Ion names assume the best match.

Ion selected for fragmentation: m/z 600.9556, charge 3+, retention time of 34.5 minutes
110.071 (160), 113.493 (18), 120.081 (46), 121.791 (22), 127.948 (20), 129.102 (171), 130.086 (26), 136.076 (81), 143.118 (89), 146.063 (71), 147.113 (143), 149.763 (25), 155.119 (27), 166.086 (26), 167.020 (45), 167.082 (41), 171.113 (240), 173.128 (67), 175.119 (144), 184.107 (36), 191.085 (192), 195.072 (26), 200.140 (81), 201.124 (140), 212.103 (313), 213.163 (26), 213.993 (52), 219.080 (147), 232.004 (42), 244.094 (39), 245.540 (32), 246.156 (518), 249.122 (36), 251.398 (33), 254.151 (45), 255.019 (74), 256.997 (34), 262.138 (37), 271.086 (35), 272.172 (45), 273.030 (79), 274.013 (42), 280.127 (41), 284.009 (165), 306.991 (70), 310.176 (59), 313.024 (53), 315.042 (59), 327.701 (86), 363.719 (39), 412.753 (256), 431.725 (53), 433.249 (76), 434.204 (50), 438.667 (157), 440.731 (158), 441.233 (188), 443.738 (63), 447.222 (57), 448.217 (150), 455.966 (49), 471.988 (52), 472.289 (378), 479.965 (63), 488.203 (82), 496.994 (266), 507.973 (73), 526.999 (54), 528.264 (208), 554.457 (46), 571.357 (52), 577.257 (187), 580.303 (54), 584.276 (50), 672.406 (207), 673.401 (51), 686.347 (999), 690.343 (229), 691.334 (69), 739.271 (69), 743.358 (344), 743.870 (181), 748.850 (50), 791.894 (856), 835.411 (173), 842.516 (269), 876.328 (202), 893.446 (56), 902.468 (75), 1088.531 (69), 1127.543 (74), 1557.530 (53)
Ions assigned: 175.119 y1 +R | 246.156 y2 +A | 448.217 y4 +SD | 577.257 y5 +E | 690.343 y6 +L | 580.303 y10(2+) | 686.347 y12(2+) +PD | 791.894 y14(2+) +PN | 528.264 y14(3+) | 835.411 y15(2+) +S | 219.080 b2 +MS | 280.127 y5-H2O(2+) | 191.085 a2
Peptide: MSPNPDREAILESDAR (99%)
Calculated mass: 1799.8472 Da | Precursor mass error: -1.2 ppm | Bond coverage: 9 of 15 | Protein match: Tetratricopeptide repeat protein 21B (TTC21B, Q7Z4L5) | Location: 83-98 | Taxon: Homo sapiens | Neutral mass: 1799.845 Da | Residues the ladder does not order: P3-N4, P5-D6, R7-I10, S13-D14

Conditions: The sample was taken from Homo sapiens. Proteins were cut into peptides with trypsin. Fragmentation mode: HCD.